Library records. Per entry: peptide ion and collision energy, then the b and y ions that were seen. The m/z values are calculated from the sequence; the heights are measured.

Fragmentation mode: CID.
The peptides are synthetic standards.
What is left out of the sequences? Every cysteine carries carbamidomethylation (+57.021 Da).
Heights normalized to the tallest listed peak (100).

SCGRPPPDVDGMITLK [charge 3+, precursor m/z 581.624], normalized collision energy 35
m/z: 181.13 Int.: 1 "y3^2" | m/z: 231.10 Int.: 1 "b4^2" | m/z: 248.07 Int.: 7 "b2" | m/z: 260.20 Int.: 2 "y2" | m/z: 279.63 Int.: 1 "b5^2" | m/z: 303.19 Int.: 1 "y5^2" | m/z: 305.09 Int.: 1 "b3" | m/z: 328.15 Int.: 6 "b6^2" | m/z: 361.24 Int.: 3 "y3" | m/z: 376.68 Int.: 3 "b7^2"
m/z: 389.21 Int.: 2 "y7^2" | m/z: 434.19 Int.: 9 "b8^2" | m/z: 438.75 Int.: 4 "y8^2" | m/z: 461.19 Int.: 19 "b4" | m/z: 474.33 Int.: 6 "y4" | m/z: 483.73 Int.: 34 "b9^2" | m/z: 496.26 Int.: 3 "y9^2" | m/z: 541.24 Int.: 15 "b10^2" | m/z: 544.79 Int.: 4 "y10^2" | m/z: 558.25 Int.: 4 "b5"
m/z: 569.75 Int.: 23 "b11^2" | m/z: 593.31 Int.: 2 "y11^2" | m/z: 605.37 Int.: 3 "y5" | m/z: 635.27 Int.: 5 "b12^2" | m/z: 641.84 Int.: 28 "y12^2" | m/z: 655.30 Int.: 1 "b6" | m/z: 662.39 Int.: 18 "y6" | m/z: 691.81 Int.: 10 "b13^2" | m/z: 719.89 Int.: 4 "y13^2" | m/z: 748.40 Int.: 100 "y14^2"
m/z: 752.35 Int.: 1 "b7" | m/z: 777.42 Int.: 32 "y7" | m/z: 798.88 Int.: 3 "b15^2" | m/z: 828.42 Int.: 2 "y15^2" | m/z: 867.38 Int.: 10 "b8" | m/z: 876.49 Int.: 7 "y8" | m/z: 966.45 Int.: 1 "b9" | m/z: 991.51 Int.: 4 "y9" | m/z: 1081.47 Int.: 1 "b10" | m/z: 1088.57 Int.: 3 "y10"
m/z: 1138.49 Int.: 1 "b11" | m/z: 1185.62 Int.: 1 "y11" | m/z: 1269.54 Int.: 1 "b12" | m/z: 1282.67 Int.: 1 "y12" | m/z: 1382.62 Int.: 1 "b13"

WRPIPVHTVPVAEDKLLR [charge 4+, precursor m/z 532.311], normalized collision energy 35
m/z: 172.10 Int.: 1 "b2^2" | m/z: 175.12 Int.: 6 "y1" | m/z: 177.13 Int.: 1 "y4^3" | m/z: 201.15 Int.: 3 "y3^2" | m/z: 215.47 Int.: 1 "y5^3" | m/z: 220.62 Int.: 1 "b3^2" | m/z: 258.49 Int.: 1 "y6^3" | m/z: 265.19 Int.: 12 "y4^2" | m/z: 277.17 Int.: 2 "b4^2" | m/z: 282.17 Int.: 1 "y7^3"
m/z: 288.20 Int.: 10 "y2" | m/z: 296.17 Int.: 1 "b7^3" | m/z: 315.19 Int.: 2 "y8^3" | m/z: 322.71 Int.: 42 "y5^2" | m/z: 325.69 Int.: 30 "b5^2" | m/z: 343.19 Int.: 7 "b2" | m/z: 347.54 Int.: 1 "y9^3" | m/z: 375.23 Int.: 3 "b6^2" | m/z: 387.23 Int.: 4 "y6^2" | m/z: 395.23 Int.: 2 "b10^3"
m/z: 401.29 Int.: 37 "y3" | m/z: 414.25 Int.: 3 "y11^3" | m/z: 422.75 Int.: 10 "y7^2" | m/z: 428.25 Int.: 1 "b11^3" | m/z: 440.24 Int.: 5 "b3" | m/z: 443.76 Int.: 22 "b7^2" | m/z: 451.93 Int.: 3 "b12^3" | m/z: 459.93 Int.: 60 "y12^3" | m/z: 472.28 Int.: 11 "y8^2" | m/z: 494.28 Int.: 23 "b8^2"
m/z: 520.81 Int.: 100 "y9^2" | m/z: 525.31 Int.: 16 "y14^3" | m/z: 529.38 Int.: 1 "y4" | m/z: 543.81 Int.: 10 "b9^2" | m/z: 553.32 Int.: 18 "b4" | m/z: 570.34 Int.: 19 "y10^2" | m/z: 575.99 Int.: 3 "b15^3" | m/z: 592.34 Int.: 6 "b10^2" | m/z: 595.35 Int.: 5 "y16^3" | m/z: 620.87 Int.: 43 "y11^2"
m/z: 641.87 Int.: 18 "b11^2" | m/z: 644.41 Int.: 15 "y5" | m/z: 647.39 Int.: 3 "y17^3" | m/z: 650.38 Int.: 5 "b5" | m/z: 651.38 Int.: 5 "b17^3" | m/z: 677.39 Int.: 15 "b12^2" | m/z: 689.40 Int.: 31 "y12^2" | m/z: 738.93 Int.: 3 "y13^2" | m/z: 741.91 Int.: 34 "b13^2" | m/z: 749.45 Int.: 48 "b6"
m/z: 773.45 Int.: 7 "y6" | m/z: 787.46 Int.: 3 "y14^2" | m/z: 799.43 Int.: 15 "b14^2" | m/z: 844.49 Int.: 11 "y7" | m/z: 863.48 Int.: 1 "b15^2" | m/z: 886.50 Int.: 2 "b7" | m/z: 892.53 Int.: 1 "y16^2" | m/z: 943.56 Int.: 2 "y8" | m/z: 970.58 Int.: 1 "y17^2" | m/z: 976.56 Int.: 1 "b17^2"
m/z: 987.55 Int.: 1 "b8" | m/z: 1040.61 Int.: 7 "y9" | m/z: 1086.62 Int.: 7 "b9" | m/z: 1139.68 Int.: 1 "y10" | m/z: 1183.67 Int.: 1 "b10" | m/z: 1240.73 Int.: 1 "y11"

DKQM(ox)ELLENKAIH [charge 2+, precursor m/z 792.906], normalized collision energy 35
m/z: 244.13 Int.: 1 "b2" | m/z: 269.16 Int.: 5 "y2" | m/z: 340.20 Int.: 6 "y3" | m/z: 356.19 Int.: 2 "y6^2" | m/z: 372.19 Int.: 2 "b3" | m/z: 381.18 Int.: 4 "b6^2" | m/z: 468.29 Int.: 7 "y4" | m/z: 469.28 Int.: 5 "y8^2" | m/z: 502.24 Int.: 7 "b8^2" | m/z: 519.22 Int.: 4 "b4"
m/z: 533.80 Int.: 2 "y9^2" | m/z: 559.26 Int.: 4 "b9^2" | m/z: 582.34 Int.: 15 "y5" | m/z: 607.32 Int.: 7 "y10^2" | m/z: 623.31 Int.: 3 "b10^2" | m/z: 648.27 Int.: 13 "b5" | m/z: 671.35 Int.: 13 "y11^2" | m/z: 711.38 Int.: 20 "y6" | m/z: 715.37 Int.: 27 "b12^2" | m/z: 735.39 Int.: 51 "y12^2"
m/z: 761.35 Int.: 100 "b6" | m/z: 824.46 Int.: 10 "y7" | m/z: 874.43 Int.: 9 "b7" | m/z: 937.55 Int.: 10 "y8" | m/z: 1003.48 Int.: 10 "b8" | m/z: 1066.59 Int.: 7 "y9" | m/z: 1117.52 Int.: 4 "b9" | m/z: 1213.62 Int.: 7 "y10" | m/z: 1245.61 Int.: 5 "b10" | m/z: 1316.65 Int.: 5 "b11"
m/z: 1341.68 Int.: 3 "y11" | m/z: 1429.74 Int.: 39 "b12"

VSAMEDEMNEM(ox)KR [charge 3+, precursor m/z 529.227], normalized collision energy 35
m/z: 175.12 Int.: 1 "y1" | m/z: 187.11 Int.: 4 "b2" | m/z: 258.14 Int.: 1 "b3" | m/z: 290.15 Int.: 1 "y4^2" | m/z: 303.21 Int.: 1 "y2" | m/z: 347.17 Int.: 1 "y5^2" | m/z: 389.19 Int.: 1 "b4" | m/z: 412.69 Int.: 1 "y6^2" | m/z: 450.25 Int.: 1 "y3" | m/z: 477.21 Int.: 2 "y7^2"
m/z: 518.23 Int.: 1 "b5" | m/z: 534.73 Int.: 1 "y8^2" | m/z: 579.29 Int.: 1 "y4" | m/z: 599.25 Int.: 9 "y9^2" | m/z: 633.25 Int.: 1 "b6" | m/z: 664.77 Int.: 21 "y10^2" | m/z: 693.33 Int.: 1 "y5" | m/z: 700.29 Int.: 100 "y11^2" | m/z: 706.28 Int.: 1 "b12^2" | m/z: 743.80 Int.: 63 "y12^2"
m/z: 762.30 Int.: 1 "b7" | m/z: 824.38 Int.: 1 "y6" | m/z: 893.34 Int.: 1 "b8" | m/z: 953.42 Int.: 1 "y7" | m/z: 1007.38 Int.: 1 "b9" | m/z: 1136.42 Int.: 1 "b10" | m/z: 1197.49 Int.: 1 "y9" | m/z: 1283.46 Int.: 1 "b11" | m/z: 1328.53 Int.: 1 "y10"

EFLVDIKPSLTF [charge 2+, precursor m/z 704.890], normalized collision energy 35
m/z: 267.13 Int.: 15 "y2" | m/z: 277.12 Int.: 15 "b2" | m/z: 380.22 Int.: 1 "y3" | m/z: 390.20 Int.: 25 "b3" | m/z: 403.24 Int.: 1 "y7^2" | m/z: 423.24 Int.: 1 "b7^2" | m/z: 467.25 Int.: 1 "y4" | m/z: 489.27 Int.: 15 "b4" | m/z: 510.29 Int.: 4 "y9^2" | m/z: 515.28 Int.: 1 "b9^2"
m/z: 564.30 Int.: 41 "y5" | m/z: 566.83 Int.: 5 "y10^2" | m/z: 604.30 Int.: 17 "b5" | m/z: 622.35 Int.: 20 "b11^2" | m/z: 640.37 Int.: 4 "y11^2" | m/z: 692.40 Int.: 75 "y6" | m/z: 717.38 Int.: 29 "b6" | m/z: 805.48 Int.: 34 "y7" | m/z: 845.48 Int.: 11 "b7" | m/z: 920.51 Int.: 100 "y8"
m/z: 942.53 Int.: 1 "b8" | m/z: 1019.58 Int.: 41 "y9" | m/z: 1029.56 Int.: 1 "b9" | m/z: 1132.66 Int.: 13 "y10" | m/z: 1142.65 Int.: 19 "b10" | m/z: 1243.69 Int.: 6 "b11" | m/z: 1279.73 Int.: 1 "y11"

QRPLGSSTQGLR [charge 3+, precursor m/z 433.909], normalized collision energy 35
m/z: 143.09 Int.: 1 "b2^2" | m/z: 144.61 Int.: 1 "y2^2" | m/z: 173.12 Int.: 1 "y3^2" | m/z: 175.12 Int.: 13 "y1" | m/z: 237.15 Int.: 9 "y4^2" | m/z: 248.16 Int.: 4 "b4^2" | m/z: 276.67 Int.: 4 "b5^2" | m/z: 285.17 Int.: 8 "b2" | m/z: 287.67 Int.: 42 "y5^2" | m/z: 288.20 Int.: 42 "y2"
m/z: 320.18 Int.: 27 "b6^2" | m/z: 331.19 Int.: 24 "y6^2" | m/z: 345.22 Int.: 100 "y3" | m/z: 363.70 Int.: 23 "b7^2" | m/z: 374.70 Int.: 11 "y7^2" | m/z: 403.21 Int.: 10 "y8^2" | m/z: 414.22 Int.: 63 "b8^2" | m/z: 473.28 Int.: 91 "y4" | m/z: 478.25 Int.: 75 "b9^2" | m/z: 495.30 Int.: 12 "b4"
m/z: 506.76 Int.: 4 "b10^2" | m/z: 508.28 Int.: 18 "y10^2" | m/z: 552.33 Int.: 19 "b5" | m/z: 563.30 Int.: 16 "b11^2" | m/z: 574.33 Int.: 43 "y5" | m/z: 586.33 Int.: 8 "y11^2" | m/z: 639.36 Int.: 26 "b6" | m/z: 661.36 Int.: 16 "y6" | m/z: 726.39 Int.: 12 "b7" | m/z: 748.39 Int.: 1 "y7"
m/z: 805.42 Int.: 2 "y8" | m/z: 827.44 Int.: 4 "b8"

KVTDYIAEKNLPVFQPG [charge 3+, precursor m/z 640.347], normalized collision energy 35
m/z: 222.63 Int.: 1 "b4^2" | m/z: 228.17 Int.: 1 "b2" | m/z: 301.15 Int.: 1 "y3" | m/z: 304.16 Int.: 1 "b5^2" | m/z: 329.22 Int.: 1 "b3" | m/z: 396.22 Int.: 1 "b7^2" | m/z: 444.25 Int.: 1 "b4" | m/z: 448.22 Int.: 1 "y4" | m/z: 460.74 Int.: 1 "b8^2" | m/z: 500.28 Int.: 1 "y9^2"
m/z: 524.79 Int.: 1 "b9^2" | m/z: 547.29 Int.: 1 "y5" | m/z: 581.81 Int.: 1 "b10^2" | m/z: 600.32 Int.: 1 "y11^2" | m/z: 607.31 Int.: 1 "b5" | m/z: 644.34 Int.: 1 "y6" | m/z: 686.88 Int.: 1 "b12^2" | m/z: 720.39 Int.: 2 "b6" | m/z: 736.41 Int.: 11 "b13^2" | m/z: 738.40 Int.: 1 "y13^2"
m/z: 757.42 Int.: 1 "y7" | m/z: 791.43 Int.: 1 "b7" | m/z: 795.91 Int.: 1 "y14^2" | m/z: 809.95 Int.: 14 "b14^2" | m/z: 846.44 Int.: 1 "y15^2" | m/z: 871.47 Int.: 1 "y8" | m/z: 873.97 Int.: 100 "b15^2" | m/z: 895.97 Int.: 1 "y16^2" | m/z: 920.47 Int.: 2 "b8" | m/z: 922.50 Int.: 1 "b16^2"
m/z: 999.56 Int.: 1 "y9" | m/z: 1048.57 Int.: 1 "b9" | m/z: 1128.60 Int.: 1 "y10" | m/z: 1162.61 Int.: 1 "b10" | m/z: 1199.64 Int.: 1 "y11" | m/z: 1275.69 Int.: 1 "b11" | m/z: 1618.88 Int.: 1 "b14"

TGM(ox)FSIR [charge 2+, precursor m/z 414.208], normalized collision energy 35
m/z: 159.08 Int.: 9 "b2" | m/z: 175.12 Int.: 8 "y1" | m/z: 261.66 Int.: 1 "y4^2" | m/z: 288.20 Int.: 13 "y2" | m/z: 306.11 Int.: 21 "b3" | m/z: 335.17 Int.: 87 "y5^2" | m/z: 363.68 Int.: 9 "y6^2" | m/z: 375.24 Int.: 39 "y3" | m/z: 453.18 Int.: 9 "b4" | m/z: 522.30 Int.: 100 "y4"
m/z: 540.21 Int.: 3 "b5" | m/z: 653.30 Int.: 2 "b6" | m/z: 669.34 Int.: 32 "y5" | m/z: 726.36 Int.: 11 "y6"

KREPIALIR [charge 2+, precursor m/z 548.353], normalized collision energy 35
m/z: 175.12 Int.: 32 "y1" | m/z: 256.15 Int.: 2 "b4^2" | m/z: 285.20 Int.: 16 "b2" | m/z: 288.20 Int.: 13 "y2" | m/z: 293.21 Int.: 3 "y5^2" | m/z: 348.21 Int.: 6 "b6^2" | m/z: 401.29 Int.: 16 "y3" | m/z: 404.76 Int.: 50 "b7^2" | m/z: 406.26 Int.: 7 "y7^2" | m/z: 461.30 Int.: 27 "b8^2"
m/z: 472.32 Int.: 18 "y4" | m/z: 484.31 Int.: 100 "y8^2" | m/z: 511.30 Int.: 36 "b4" | m/z: 585.41 Int.: 10 "y5" | m/z: 624.38 Int.: 16 "b5" | m/z: 682.46 Int.: 72 "y6" | m/z: 695.42 Int.: 68 "b6" | m/z: 808.50 Int.: 23 "b7" | m/z: 811.50 Int.: 47 "y7" | m/z: 921.59 Int.: 39 "b8"
m/z: 967.60 Int.: 12 "y8"